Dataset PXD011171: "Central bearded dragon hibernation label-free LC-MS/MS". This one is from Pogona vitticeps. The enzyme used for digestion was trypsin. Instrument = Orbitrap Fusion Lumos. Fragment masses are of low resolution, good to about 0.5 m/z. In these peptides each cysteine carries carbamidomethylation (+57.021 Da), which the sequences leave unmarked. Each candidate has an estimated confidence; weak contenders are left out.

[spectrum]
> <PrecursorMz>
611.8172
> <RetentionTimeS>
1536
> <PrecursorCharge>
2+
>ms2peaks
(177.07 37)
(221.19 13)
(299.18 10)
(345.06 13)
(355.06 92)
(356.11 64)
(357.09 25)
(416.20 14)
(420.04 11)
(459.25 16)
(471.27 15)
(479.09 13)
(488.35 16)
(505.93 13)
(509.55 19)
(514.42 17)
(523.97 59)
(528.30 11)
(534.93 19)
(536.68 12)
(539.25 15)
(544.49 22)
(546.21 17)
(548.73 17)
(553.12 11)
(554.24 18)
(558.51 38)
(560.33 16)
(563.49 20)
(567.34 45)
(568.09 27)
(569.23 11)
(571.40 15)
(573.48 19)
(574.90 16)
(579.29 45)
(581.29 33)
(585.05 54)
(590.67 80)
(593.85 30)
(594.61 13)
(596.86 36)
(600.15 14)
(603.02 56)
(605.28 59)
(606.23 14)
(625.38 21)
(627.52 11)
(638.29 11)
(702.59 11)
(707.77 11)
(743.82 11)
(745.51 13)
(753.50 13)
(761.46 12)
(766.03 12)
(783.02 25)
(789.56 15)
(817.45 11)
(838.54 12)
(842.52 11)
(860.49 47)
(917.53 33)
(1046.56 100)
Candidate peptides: {"KKVTGSSTAGESA": 0.99}
Modified residues: none
Calculated monoisotopic mass: 1221.6201 Da
Precursor error: -0.2 ppm
Intensity explained: 28%
Backbone bonds with an ion: 6 of 12
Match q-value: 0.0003
From protein: Receptor expression-enhancing protein (REEP2, A0A6J0TAF9)
Protein positions: 254-266
Taxon: Pogona vitticeps
Peak annotations: 177.07 (y2), 416.20 (y5-18), 514.42 (b5), 523.97 (b11^2+), 567.34 (b12^2+), 603.02 (p-18^2+), 761.46 (a8), 789.56 (b8), 842.52 (b9-18), 860.49 (b9), 917.53 (b10), 1046.56 (b11)